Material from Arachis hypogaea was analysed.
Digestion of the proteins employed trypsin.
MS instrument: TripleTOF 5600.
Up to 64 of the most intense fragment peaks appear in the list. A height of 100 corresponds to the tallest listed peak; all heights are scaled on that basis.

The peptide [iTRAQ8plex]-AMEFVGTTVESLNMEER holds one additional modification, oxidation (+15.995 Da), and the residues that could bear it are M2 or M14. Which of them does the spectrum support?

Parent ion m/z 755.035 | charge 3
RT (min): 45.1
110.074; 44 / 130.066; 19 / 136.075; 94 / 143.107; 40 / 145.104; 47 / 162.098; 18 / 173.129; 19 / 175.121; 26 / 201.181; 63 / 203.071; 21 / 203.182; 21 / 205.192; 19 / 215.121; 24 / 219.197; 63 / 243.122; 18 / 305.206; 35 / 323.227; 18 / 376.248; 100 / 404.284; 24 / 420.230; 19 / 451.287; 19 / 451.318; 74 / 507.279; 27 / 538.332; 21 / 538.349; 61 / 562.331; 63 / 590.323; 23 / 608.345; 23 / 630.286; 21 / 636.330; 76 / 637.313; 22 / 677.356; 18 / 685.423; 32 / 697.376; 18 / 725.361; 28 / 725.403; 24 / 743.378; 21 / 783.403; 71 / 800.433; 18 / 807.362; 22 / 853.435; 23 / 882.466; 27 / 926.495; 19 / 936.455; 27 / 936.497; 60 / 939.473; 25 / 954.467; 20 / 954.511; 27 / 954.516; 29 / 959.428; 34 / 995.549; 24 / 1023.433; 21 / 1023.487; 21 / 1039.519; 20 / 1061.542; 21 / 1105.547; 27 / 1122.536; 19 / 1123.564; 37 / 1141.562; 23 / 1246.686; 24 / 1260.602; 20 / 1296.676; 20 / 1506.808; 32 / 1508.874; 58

The position is M14, as in [iTRAQ8plex]-AMEFVGTTVESLNM[Oxidation]EER. The signal assigned to b3 at 636.330, b4 at 783.403 and b5 at 882.466 is compatible with M14 and not with M2.

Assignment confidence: near certain, 99%
Fragment ions: 175.121 (y1), 376.248 (b1), 630.286 (y5-64), 636.330 (b3), 783.403 (b4), 807.362 (y6), 882.466 (b5), 939.473 (b6), 1023.433 (y8), 1123.564 (b8-18), 1260.602 (y11-64)